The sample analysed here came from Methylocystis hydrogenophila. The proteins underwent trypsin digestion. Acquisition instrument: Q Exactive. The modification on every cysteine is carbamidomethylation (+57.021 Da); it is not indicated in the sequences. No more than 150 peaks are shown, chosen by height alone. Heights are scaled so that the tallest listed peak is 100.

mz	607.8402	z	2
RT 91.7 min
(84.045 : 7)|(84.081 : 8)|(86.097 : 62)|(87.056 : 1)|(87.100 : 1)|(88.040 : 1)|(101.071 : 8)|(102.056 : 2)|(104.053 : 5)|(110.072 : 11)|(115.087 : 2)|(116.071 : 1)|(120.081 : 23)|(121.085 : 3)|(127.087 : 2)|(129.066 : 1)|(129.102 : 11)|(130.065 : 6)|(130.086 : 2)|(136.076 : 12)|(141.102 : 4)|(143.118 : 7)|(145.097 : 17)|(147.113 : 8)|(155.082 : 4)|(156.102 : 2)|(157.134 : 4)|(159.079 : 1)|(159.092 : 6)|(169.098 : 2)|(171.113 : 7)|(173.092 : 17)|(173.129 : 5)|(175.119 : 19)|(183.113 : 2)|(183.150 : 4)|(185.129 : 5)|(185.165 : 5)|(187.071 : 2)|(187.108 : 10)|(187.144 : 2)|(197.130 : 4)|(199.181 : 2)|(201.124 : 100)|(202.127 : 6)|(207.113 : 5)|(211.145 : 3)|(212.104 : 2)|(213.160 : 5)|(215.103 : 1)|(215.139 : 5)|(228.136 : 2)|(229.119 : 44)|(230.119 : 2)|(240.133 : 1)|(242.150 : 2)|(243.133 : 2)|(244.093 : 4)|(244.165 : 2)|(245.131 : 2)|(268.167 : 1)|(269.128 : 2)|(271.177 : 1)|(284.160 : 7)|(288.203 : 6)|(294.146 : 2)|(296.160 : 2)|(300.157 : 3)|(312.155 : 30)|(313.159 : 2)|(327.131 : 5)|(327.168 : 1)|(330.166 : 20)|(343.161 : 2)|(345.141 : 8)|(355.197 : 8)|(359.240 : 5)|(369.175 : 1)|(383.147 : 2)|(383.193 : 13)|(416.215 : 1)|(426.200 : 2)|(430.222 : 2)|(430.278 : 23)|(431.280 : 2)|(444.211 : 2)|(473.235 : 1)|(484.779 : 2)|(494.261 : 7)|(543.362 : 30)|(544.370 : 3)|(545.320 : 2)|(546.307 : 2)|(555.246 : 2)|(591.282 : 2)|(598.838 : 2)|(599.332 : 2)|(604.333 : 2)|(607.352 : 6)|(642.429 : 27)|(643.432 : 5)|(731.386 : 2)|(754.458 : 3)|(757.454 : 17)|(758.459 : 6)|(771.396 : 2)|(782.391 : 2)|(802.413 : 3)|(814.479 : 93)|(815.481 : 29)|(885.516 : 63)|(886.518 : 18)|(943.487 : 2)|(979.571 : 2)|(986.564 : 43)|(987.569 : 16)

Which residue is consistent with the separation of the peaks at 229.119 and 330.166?
A gap of 101.047 fits threonine (T), residue mass 101.048.

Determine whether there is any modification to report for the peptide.
No.

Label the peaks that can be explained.
175.119 (y1), 288.203 (y2), 359.240 (y3), 430.278 (y4), 543.362 (y5), 642.429 (y6), 757.454 (y7), 814.479 (y8), 885.516 (y9), 986.564 (y10), 229.119 (b2), 330.166 (b3), 271.177 (y2-NH3), 484.779 (y10-H2O++), 312.155 (b3-H2O), 383.193 (b4-H2O), 555.246 (b6-H2O), 88.040 (a1), 201.124 (a2), 598.838 (p-H2O++), 599.332 (p-NH3++), 101.071 (int(AG-CO)), 129.066 (int(AG)), 145.097 (int(TA-CO)), 155.082 (int(TA-H2O)), 157.134 (int(IA-CO)), 173.092 (int(TA)), 185.129 (int(IA)), 185.165 (int(VI-CO)), 187.108 (int(DV-CO)), 187.144 (int(LT-CO)), 197.130 (int(LT-H2O)), 213.160 (int(VI)), 215.103 (int(DV)), 215.139 (int(LT)), 244.093 (int(AGD)), 343.161 (int(AGDV)), 345.141 (int(TAGD)), 86.097 (L/I immonium), 87.100 (L/I immonium M+1), 202.127 (a2 M+1), 230.119 (b2 M+1), 313.159 (b3-H2O M+1), 431.280 (y4 M+1), 544.370 (y5 M+1), 643.432 (y6 M+1), 758.459 (y7 M+1), 815.481 (y8 M+1), 886.518 (y9 M+1), 987.569 (y10 M+1)

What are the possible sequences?
DLTAGDVIAALR (confidence 99%)